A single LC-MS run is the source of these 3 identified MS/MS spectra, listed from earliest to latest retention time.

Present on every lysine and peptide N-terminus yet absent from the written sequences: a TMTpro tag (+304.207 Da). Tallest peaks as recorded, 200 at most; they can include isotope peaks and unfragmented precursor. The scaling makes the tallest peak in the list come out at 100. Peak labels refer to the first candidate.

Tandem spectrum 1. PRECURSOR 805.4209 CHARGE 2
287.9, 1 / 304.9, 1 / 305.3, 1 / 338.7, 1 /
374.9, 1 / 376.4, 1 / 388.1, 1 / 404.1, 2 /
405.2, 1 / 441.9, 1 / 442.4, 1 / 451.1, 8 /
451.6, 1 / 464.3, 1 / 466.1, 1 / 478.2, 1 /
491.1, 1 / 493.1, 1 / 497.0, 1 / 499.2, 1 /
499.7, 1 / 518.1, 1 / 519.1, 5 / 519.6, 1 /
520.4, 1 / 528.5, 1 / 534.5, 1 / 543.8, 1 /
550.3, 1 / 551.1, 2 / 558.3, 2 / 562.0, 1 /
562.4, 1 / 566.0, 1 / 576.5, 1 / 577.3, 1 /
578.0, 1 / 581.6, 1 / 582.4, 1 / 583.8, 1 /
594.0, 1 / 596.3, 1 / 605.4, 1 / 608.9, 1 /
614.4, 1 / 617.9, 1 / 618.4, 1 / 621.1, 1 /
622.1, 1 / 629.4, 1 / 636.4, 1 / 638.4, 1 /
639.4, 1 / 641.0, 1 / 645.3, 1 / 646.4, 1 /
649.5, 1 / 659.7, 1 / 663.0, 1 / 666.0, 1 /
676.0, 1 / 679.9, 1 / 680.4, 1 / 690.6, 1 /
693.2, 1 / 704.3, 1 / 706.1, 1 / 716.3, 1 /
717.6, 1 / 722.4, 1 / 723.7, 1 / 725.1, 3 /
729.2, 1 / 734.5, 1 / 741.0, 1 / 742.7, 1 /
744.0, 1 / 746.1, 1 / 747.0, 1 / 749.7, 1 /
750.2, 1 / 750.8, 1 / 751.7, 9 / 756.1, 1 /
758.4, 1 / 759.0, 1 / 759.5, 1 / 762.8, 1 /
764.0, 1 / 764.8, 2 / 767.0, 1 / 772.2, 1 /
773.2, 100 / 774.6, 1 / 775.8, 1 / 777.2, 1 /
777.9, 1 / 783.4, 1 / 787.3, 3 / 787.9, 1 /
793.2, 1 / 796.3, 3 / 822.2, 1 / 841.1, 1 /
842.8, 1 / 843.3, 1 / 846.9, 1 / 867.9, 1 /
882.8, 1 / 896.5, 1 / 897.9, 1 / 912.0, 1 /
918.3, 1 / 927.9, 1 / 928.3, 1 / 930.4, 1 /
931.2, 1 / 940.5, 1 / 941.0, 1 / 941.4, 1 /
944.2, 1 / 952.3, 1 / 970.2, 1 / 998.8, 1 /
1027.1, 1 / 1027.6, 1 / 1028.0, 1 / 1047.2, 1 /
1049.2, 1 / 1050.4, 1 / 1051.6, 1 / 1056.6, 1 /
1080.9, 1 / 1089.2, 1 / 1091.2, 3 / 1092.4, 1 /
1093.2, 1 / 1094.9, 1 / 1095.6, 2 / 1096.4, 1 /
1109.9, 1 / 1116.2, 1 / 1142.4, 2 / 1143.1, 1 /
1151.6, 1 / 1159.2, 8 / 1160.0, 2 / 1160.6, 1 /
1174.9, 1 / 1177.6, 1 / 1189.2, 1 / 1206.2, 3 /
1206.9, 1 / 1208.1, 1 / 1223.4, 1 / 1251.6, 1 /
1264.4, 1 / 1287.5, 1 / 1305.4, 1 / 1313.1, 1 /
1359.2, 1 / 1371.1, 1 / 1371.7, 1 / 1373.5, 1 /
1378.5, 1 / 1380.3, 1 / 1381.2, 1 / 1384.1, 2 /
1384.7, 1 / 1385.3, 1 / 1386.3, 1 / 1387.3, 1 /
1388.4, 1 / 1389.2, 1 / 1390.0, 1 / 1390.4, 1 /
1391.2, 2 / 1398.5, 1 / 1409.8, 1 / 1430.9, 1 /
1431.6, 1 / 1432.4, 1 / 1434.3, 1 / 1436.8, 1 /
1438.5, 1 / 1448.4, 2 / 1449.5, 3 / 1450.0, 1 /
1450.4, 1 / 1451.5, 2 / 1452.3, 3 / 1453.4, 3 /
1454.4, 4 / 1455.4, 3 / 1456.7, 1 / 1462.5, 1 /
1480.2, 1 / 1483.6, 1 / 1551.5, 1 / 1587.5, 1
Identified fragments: 451.1 y1, 1091.2 y6, 1206.2 y7, 404.1 b1, 519.1 b2, 1159.2 b7, 796.3 parent-H2O^2+, 405.2 b1 13C, 1092.4 y6 13C, 1160.0 b7 13C
Assignment: VDM[Oxidation]TYNDK
Assignment confidence: very likely

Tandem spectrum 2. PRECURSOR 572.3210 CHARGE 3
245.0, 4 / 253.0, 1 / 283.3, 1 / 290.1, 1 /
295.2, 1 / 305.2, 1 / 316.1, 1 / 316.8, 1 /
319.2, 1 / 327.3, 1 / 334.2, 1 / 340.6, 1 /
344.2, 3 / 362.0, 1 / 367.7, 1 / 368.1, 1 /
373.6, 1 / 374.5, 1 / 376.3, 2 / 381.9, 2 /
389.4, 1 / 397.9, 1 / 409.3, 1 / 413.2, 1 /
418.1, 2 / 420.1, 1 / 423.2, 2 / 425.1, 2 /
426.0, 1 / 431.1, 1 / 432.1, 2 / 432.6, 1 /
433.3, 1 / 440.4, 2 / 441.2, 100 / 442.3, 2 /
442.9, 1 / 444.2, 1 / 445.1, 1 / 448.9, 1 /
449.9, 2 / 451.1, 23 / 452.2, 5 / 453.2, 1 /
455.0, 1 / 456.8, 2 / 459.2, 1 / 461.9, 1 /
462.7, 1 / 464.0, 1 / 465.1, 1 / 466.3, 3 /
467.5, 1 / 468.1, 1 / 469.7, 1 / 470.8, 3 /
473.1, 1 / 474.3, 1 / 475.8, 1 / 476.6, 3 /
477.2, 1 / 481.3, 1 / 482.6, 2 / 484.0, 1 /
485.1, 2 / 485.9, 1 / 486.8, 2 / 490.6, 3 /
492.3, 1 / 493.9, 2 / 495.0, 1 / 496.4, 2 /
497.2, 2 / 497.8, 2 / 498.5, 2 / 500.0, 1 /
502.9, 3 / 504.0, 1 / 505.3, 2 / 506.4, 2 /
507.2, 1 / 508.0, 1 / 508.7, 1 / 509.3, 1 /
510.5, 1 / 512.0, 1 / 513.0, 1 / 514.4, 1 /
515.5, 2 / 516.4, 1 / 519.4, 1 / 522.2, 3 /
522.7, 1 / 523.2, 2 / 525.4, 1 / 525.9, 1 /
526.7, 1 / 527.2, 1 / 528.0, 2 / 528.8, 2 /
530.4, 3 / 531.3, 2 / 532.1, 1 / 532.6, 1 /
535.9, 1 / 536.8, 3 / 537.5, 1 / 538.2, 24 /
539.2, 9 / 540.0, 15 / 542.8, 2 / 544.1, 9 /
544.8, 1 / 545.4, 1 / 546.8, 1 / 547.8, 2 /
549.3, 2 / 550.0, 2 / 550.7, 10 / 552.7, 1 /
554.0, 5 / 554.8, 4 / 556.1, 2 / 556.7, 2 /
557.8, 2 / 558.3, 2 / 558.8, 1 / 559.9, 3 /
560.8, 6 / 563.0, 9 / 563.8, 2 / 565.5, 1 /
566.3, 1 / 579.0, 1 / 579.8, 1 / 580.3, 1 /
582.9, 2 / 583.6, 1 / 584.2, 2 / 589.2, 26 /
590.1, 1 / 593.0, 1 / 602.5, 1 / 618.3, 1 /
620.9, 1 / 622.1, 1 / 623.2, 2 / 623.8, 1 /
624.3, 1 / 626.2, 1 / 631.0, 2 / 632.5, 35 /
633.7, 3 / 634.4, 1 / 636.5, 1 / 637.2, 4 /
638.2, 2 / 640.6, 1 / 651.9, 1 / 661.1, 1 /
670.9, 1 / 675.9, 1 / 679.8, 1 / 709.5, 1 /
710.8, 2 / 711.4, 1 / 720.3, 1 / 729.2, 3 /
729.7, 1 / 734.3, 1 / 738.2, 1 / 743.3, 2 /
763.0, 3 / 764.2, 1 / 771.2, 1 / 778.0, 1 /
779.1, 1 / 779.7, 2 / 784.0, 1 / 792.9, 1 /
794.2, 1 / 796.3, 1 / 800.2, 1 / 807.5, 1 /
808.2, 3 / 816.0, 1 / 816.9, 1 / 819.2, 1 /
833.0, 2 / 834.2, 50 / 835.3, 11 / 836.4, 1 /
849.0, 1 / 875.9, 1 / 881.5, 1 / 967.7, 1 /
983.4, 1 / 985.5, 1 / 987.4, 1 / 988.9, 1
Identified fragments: 451.1 y1, 538.2 y2, 637.2 y3, 441.2 y5^2+, 476.6 y6^2+, 834.2 b5, 540.0 b7^2+, 589.2 b8^2+, 632.5 b9^2+, 452.2 y1 13C, 539.2 y2 13C, 638.2 y3 13C, 835.3 b5 13C
Assignment: LTDEAPM[Oxidation]VSK
Assignment confidence: very likely

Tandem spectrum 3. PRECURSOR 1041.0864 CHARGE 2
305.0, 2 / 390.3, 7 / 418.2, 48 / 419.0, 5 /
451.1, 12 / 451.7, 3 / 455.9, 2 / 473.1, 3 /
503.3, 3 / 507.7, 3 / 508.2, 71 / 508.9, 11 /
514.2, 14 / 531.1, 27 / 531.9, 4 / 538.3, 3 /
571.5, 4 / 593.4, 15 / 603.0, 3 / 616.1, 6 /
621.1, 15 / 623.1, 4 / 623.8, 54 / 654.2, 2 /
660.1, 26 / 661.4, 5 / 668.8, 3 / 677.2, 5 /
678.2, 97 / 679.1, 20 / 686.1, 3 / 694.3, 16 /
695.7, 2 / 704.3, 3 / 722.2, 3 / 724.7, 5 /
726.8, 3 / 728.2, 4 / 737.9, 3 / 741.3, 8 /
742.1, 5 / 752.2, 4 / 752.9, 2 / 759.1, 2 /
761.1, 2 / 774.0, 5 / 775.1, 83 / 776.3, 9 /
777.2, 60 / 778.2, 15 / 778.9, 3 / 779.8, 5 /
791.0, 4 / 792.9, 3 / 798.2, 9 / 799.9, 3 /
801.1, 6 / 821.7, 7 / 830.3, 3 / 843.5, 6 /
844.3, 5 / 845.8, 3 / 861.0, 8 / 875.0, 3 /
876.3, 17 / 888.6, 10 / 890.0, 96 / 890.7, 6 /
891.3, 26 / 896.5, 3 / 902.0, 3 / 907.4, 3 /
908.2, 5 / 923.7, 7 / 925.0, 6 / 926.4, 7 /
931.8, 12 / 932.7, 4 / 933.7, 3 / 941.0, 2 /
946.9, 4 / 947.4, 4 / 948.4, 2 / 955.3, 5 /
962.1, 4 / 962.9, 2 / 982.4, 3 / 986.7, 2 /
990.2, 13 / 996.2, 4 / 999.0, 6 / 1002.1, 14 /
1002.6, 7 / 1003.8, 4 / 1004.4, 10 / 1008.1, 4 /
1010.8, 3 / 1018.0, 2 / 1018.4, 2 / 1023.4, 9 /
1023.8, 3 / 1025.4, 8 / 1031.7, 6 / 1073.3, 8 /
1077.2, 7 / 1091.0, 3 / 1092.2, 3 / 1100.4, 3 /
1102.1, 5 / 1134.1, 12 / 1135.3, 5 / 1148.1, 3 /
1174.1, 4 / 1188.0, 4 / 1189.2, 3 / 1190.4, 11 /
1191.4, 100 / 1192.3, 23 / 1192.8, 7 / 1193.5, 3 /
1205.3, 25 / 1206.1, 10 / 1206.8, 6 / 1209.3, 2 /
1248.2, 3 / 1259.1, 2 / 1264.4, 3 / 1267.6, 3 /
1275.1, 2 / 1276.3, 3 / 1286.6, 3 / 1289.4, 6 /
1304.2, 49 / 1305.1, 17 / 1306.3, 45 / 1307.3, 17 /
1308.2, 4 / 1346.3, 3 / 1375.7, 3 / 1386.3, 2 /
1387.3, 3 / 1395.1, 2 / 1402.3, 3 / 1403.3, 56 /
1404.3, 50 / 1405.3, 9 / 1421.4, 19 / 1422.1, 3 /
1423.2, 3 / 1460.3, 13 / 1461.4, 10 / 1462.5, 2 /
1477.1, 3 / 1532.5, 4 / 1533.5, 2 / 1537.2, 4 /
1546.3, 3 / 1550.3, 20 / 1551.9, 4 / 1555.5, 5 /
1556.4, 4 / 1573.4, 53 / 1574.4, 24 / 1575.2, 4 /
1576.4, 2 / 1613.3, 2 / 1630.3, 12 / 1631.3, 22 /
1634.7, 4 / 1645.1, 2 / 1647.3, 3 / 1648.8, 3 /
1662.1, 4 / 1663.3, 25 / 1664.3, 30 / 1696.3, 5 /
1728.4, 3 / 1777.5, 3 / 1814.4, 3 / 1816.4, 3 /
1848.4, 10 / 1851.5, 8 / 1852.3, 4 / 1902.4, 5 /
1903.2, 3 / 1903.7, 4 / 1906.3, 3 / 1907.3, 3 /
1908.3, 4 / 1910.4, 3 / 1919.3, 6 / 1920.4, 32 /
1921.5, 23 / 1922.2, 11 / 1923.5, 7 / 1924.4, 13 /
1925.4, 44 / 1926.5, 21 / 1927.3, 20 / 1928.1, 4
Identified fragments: 451.1 y1, 508.2 y2, 621.1 y3, 678.2 y4, 777.2 y5, 876.3 y6, 990.2 y7, 1191.4 y10, 1306.3 y11, 1421.4 y12, 1550.3 y13, 418.2 b1, 531.1 b2, 660.1 b3, 775.1 b4, 890.0 b5, 1004.4 b7, 1205.3 b9, 1304.2 b10, 1403.3 b11, 1460.3 b12, 1573.4 b13, 1289.4 y11-NH3, 1532.5 y13-H2O, 1073.3 b8-H2O, 1555.5 b13-H2O, 679.1 y4 13C, 776.3 b4 13C, 778.2 y5 13C, 1192.3 y10 13C, 1206.1 b9 13C, 1305.1 b10 13C, 1307.3 y11 13C, 1404.3 b11 13C, 1461.4 b12 13C, 1574.4 b13 13C
Assignment: IIEDDGGSNVVGLGK
Assignment confidence: near certain

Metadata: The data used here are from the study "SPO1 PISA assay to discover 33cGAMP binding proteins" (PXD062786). Sample organism: Bacillus phage SPO1. Sample details: material: phage-infected cell lysate; extract: soluble protein after heat treatment (PISA); multiplexed conditions: buffer control, 3′3′-cGAMP 200 µM, 3′3′-cGG 200 µM; heat gradient 48–58 °C. Digestion enzyme: trypsin. Instrument = Orbitrap Eclipse; fragmentation = CID. The fragment scans are low resolution (about ±0.5 m/z).